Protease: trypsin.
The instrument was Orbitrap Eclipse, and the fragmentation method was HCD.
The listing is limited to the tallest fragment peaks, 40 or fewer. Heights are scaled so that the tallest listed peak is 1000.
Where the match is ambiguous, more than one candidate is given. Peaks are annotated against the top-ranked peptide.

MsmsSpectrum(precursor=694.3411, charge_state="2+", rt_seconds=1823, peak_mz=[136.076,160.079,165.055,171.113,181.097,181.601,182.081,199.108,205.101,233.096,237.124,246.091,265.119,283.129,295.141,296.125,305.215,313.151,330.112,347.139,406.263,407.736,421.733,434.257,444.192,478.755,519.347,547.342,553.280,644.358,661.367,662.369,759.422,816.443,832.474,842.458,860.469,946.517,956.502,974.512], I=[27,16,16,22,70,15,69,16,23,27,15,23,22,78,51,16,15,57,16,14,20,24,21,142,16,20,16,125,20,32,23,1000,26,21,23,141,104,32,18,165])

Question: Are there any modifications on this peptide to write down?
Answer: Yes. Reportable: a TMTpro tag on the N-terminus.

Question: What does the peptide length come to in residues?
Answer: Number of residues: 9.

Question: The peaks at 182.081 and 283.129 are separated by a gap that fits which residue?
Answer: The gap equals 101.048 and corresponds to threonine (T), which has a residue mass of 101.048.

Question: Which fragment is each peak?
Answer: 662.369: b3, 974.512: b6, 434.257: b1, 842.458: b5-H2O, 547.342: b2, 860.469: b5, 283.129: y2, 181.097: internal PT-H2O, 182.081: y1, 313.151: internal PTN, 295.141: internal PTN-H2O, 946.517: a6, 644.358: b3-H2O, 136.076: imm(Y), 233.096: internal MT, 759.422: b4, 205.101: internal MT-CO, 832.474: a5, 246.091: internal NM, 171.113: internal PT-CO, 265.119: y2-H2O, 406.263: a1, 956.502: b6-H2O, 199.108: internal PT, 519.347: a2, 444.192: internal PTNM, 305.215: cleaved tag, 347.139: internal TNM

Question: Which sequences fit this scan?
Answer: [+304.2071]-ELDPTNMTY (almost certain)

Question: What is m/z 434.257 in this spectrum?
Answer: mz=434.257; ion=b1; description=the first residue (E), charge 1+

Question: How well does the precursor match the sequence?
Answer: Taking 694.3404 as the calculated m/z, the error equals +1.1 ppm.

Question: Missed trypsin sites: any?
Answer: The peptide contains none.